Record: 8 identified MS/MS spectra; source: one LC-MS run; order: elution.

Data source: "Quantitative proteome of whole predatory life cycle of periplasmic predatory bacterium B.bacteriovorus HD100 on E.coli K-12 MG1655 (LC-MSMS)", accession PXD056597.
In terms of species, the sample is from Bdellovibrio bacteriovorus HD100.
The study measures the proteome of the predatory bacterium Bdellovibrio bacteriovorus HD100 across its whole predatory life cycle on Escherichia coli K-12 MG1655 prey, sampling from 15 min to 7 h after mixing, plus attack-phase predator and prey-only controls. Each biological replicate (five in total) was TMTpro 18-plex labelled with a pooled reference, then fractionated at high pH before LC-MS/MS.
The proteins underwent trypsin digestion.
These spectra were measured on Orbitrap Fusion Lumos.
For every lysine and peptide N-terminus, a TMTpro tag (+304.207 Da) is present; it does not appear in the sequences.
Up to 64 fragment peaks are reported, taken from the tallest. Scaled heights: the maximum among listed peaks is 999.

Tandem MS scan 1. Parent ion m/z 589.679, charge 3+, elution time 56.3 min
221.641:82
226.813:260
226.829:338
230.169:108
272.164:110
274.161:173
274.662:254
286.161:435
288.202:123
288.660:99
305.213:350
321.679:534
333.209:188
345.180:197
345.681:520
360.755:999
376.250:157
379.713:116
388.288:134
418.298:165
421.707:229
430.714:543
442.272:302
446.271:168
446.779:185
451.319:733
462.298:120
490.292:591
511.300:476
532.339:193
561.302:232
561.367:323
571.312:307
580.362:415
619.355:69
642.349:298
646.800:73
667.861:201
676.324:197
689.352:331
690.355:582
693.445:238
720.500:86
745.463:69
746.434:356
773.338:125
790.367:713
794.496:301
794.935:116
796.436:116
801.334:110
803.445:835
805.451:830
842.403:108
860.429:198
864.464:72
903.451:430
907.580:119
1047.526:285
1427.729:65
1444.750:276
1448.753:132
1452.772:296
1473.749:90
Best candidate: LNVDEGDLRK
Probability correct: 0.99
Calculated monoisotopic mass: 1766.0183 Da
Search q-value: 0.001
Observed mass: 1766.015 Da
Order not fixed by the main ion series: V3-D4, G6-D7, L8-R9
Explained peaks: 451.319 [y1] | 720.500 [y3] | 360.755 [y3^2] | 446.779 [y5^2] | 511.300 [y6^2] | 418.298 [b1] | 532.339 [b2] | 746.434 [b4] | 1047.526 [b7] | 305.213 [whole tag]

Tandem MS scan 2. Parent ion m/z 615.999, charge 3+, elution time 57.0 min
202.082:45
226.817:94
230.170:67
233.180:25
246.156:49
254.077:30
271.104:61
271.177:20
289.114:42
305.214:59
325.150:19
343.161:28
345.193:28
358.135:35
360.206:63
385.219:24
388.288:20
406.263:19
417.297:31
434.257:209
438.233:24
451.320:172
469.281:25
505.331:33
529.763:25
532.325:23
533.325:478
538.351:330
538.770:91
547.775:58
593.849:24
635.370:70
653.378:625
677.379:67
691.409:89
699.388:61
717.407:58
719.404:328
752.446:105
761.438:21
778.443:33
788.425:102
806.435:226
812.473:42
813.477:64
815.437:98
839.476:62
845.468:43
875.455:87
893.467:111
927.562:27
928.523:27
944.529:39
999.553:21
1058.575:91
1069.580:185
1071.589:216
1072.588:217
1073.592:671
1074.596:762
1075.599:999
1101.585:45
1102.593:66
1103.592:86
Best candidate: EVWSSNSVDSK
Probability correct: 0.99
Calculated monoisotopic mass: 1844.9765 Da
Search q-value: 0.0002
Observed mass: 1844.975 Da
Order not fixed by the main ion series: none
Explained peaks: 451.320 [y1] | 538.351 [y2] | 653.378 [y3] | 752.446 [y4] | 839.476 [y5] | 434.257 [b1] | 533.325 [b2] | 719.404 [b3] | 806.435 [b4] | 893.467 [b5] | 635.370 [y3-H2O] | 788.425 [b4-H2O] | 875.455 [b5-H2O] | 406.263 [a1] | 505.331 [a2] | 691.409 [a3] | 778.443 [a4] | 271.104 [internal SSN-H2O] | 289.114 [internal SSN] | 305.214 [whole tag]

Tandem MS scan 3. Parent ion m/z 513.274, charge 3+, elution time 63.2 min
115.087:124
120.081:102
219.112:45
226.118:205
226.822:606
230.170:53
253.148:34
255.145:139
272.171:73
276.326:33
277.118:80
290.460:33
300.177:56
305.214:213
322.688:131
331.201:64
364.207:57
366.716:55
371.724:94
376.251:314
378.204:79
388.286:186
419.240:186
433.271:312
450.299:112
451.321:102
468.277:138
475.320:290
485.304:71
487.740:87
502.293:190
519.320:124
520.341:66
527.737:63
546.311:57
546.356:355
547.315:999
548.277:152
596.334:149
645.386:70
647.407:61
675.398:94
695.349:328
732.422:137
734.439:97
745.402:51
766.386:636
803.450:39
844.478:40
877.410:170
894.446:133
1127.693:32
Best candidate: AGNPQAFEFPR
Probability correct: 0.99
Calculated monoisotopic mass: 1536.8010 Da
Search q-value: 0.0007
Observed mass: 1536.800 Da
Order not fixed by the main ion series: P10-R11
Explained peaks: 272.171 [y2] | 419.240 [y3] | 548.277 [y4] | 695.349 [y5] | 766.386 [y6] | 894.446 [y7] | 376.251 [b1] | 433.271 [b2] | 547.315 [b3] | 255.145 [y2-NH3] | 877.410 [y7-NH3] | 487.740 [y8-NH3^2] | 519.320 [a3] | 219.112 [internal AF] | 226.118 [internal PQ] | 277.118 [internal FE] | 120.081 [F immonium] | 305.214 [whole tag]

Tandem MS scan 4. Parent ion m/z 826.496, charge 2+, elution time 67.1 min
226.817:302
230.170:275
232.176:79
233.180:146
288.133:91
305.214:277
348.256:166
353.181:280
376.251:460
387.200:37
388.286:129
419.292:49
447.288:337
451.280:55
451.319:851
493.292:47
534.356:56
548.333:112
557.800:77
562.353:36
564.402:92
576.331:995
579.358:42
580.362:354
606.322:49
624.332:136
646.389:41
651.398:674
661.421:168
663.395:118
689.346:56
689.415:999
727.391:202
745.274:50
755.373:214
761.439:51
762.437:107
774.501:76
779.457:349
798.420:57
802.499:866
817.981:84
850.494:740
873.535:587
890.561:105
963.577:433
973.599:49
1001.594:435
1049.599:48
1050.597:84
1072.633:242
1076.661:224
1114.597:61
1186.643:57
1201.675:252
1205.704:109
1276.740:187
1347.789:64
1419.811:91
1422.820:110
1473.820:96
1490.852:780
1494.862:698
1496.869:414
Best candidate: AAEIIAQAEK
Probability correct: 0.99
Calculated monoisotopic mass: 1650.9802 Da
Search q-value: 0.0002
Observed mass: 1650.977 Da
Order not fixed by the main ion series: none
Explained peaks: 451.319 [y1] | 580.362 [y2] | 651.398 [y3] | 779.457 [y4] | 850.494 [y5] | 963.577 [y6] | 1076.661 [y7] | 1205.704 [y8] | 1276.740 [y9] | 376.251 [b1] | 447.288 [b2] | 576.331 [b3] | 689.415 [b4] | 802.499 [b5] | 873.535 [b6] | 1001.594 [b7] | 1072.633 [b8] | 1201.675 [b9] | 562.353 [y2-H2O] | 761.439 [y4-H2O] | 762.437 [y4-NH3] | 348.256 [a1] | 419.292 [a2] | 548.333 [a3] | 661.421 [a4] | 774.501 [a5] | 973.599 [a7] | 817.981 [prec-NH3^2] | 305.214 [whole tag]

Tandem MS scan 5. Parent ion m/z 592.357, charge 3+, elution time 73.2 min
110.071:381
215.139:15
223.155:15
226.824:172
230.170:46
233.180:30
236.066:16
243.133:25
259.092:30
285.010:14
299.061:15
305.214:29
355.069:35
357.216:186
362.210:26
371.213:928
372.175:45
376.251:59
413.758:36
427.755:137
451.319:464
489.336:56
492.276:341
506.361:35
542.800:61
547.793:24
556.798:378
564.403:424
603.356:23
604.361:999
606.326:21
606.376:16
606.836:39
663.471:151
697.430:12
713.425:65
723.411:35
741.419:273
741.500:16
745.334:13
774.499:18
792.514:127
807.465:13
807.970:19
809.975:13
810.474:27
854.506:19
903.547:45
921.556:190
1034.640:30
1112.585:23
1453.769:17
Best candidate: ALDHIEEVIK
Probability correct: 0.99
Calculated monoisotopic mass: 1774.0486 Da
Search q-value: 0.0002
Observed mass: 1774.049 Da
Order not fixed by the main ion series: none
Explained peaks: 451.319 [y1] | 564.403 [y2] | 663.471 [y3] | 792.514 [y4] | 921.556 [y5] | 1034.640 [y6] | 376.251 [b1] | 489.336 [b2] | 604.361 [b3] | 741.419 [b4] | 371.213 [b4^2] | 854.506 [b5] | 427.755 [b5^2] | 492.276 [b6^2] | 1112.585 [b7] | 556.798 [b7^2] | 606.326 [b8^2] | 774.499 [y4-H2O] | 903.547 [y5-H2O] | 723.411 [b4-H2O] | 362.210 [b4-H2O^2] | 547.793 [b7-H2O^2] | 713.425 [a4] | 215.139 [internal IE-CO] | 243.133 [internal IE] | 259.092 [internal EE] | 372.175 [internal IEE] | 110.071 [H immonium] | 305.214 [whole tag]

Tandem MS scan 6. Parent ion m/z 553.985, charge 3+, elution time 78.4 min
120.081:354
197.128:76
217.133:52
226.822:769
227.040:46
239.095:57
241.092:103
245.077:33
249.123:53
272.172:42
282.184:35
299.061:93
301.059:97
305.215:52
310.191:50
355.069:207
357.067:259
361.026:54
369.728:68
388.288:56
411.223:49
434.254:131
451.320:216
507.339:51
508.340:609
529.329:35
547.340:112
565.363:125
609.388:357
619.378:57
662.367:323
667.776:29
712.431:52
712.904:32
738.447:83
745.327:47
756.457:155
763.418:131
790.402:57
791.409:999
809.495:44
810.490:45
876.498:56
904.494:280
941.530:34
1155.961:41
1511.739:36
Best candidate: EIDEIFTGK
Probability correct: 0.99
Calculated monoisotopic mass: 1658.9376 Da
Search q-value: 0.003
Observed mass: 1658.933 Da
Order not fixed by the main ion series: none
Explained peaks: 451.320 [y1] | 508.340 [y2] | 609.388 [y3] | 756.457 [y4] | 434.254 [b1] | 547.340 [b2] | 662.367 [b3] | 791.409 [b4] | 904.494 [b5] | 738.447 [y4-H2O] | 369.728 [y4-H2O^2] | 529.329 [b2-H2O] | 763.418 [a4] | 876.498 [a5] | 245.077 [internal DE] | 249.123 [internal FT] | 120.081 [F immonium] | 305.215 [whole tag]

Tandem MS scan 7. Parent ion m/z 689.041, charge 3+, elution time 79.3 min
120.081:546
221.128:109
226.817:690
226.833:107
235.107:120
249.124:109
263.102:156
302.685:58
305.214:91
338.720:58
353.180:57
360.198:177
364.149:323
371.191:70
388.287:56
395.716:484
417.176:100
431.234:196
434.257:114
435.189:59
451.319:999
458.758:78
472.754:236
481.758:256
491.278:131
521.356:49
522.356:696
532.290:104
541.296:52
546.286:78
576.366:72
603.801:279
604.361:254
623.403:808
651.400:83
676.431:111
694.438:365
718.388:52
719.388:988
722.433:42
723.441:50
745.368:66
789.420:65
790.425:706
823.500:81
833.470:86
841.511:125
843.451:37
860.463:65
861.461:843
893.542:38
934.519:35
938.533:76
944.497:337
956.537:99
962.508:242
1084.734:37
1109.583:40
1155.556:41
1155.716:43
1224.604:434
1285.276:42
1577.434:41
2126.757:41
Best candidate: EGIDAATFDFATAK
Probability correct: 0.99
Calculated monoisotopic mass: 2064.1025 Da
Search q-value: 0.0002
Observed mass: 2064.101 Da
Order not fixed by the main ion series: none
Explained peaks: 451.319 [y1] | 522.356 [y2] | 623.403 [y3] | 694.438 [y4] | 841.511 [y5] | 956.537 [y6] | 434.257 [b1] | 491.278 [b2] | 604.361 [b3] | 719.388 [b4] | 790.425 [b5] | 861.461 [b6] | 962.508 [b7] | 1109.583 [b8] | 1224.604 [b9] | 676.431 [y4-H2O] | 338.720 [y4-H2O^2] | 823.500 [y5-H2O] | 938.533 [y6-H2O] | 843.451 [b6-H2O] | 944.497 [b7-H2O] | 576.366 [a3] | 833.470 [a6] | 934.519 [a7] | 221.128 [internal TF-CO] | 235.107 [internal FD-CO] | 249.124 [internal TF] | 263.102 [internal FD] | 364.149 [internal TFD] | 371.191 [internal IDAA] | 435.189 [internal ATFD] | 120.081 [F immonium] | 305.214 [whole tag]

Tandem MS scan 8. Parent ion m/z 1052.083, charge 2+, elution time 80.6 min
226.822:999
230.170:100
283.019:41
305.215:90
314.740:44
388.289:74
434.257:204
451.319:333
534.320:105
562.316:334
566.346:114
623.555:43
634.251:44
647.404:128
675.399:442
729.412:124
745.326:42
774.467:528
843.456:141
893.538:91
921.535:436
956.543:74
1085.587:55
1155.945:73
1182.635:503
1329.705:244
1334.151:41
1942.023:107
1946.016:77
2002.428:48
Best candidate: EQIVFPEINYDK
Probability correct: 0.99
Calculated monoisotopic mass: 2102.1545 Da
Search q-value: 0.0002
Observed mass: 2102.151 Da
Order not fixed by the main ion series: none
Explained peaks: 451.319 [y1] | 566.346 [y2] | 729.412 [y3] | 843.456 [y4] | 956.543 [y5] | 1085.587 [y6] | 1182.635 [y7] | 1329.705 [y8] | 434.257 [b1] | 562.316 [b2] | 675.399 [b3] | 774.467 [b4] | 921.535 [b5] | 534.320 [a2] | 647.404 [a3] | 893.538 [a5] | 305.215 [whole tag]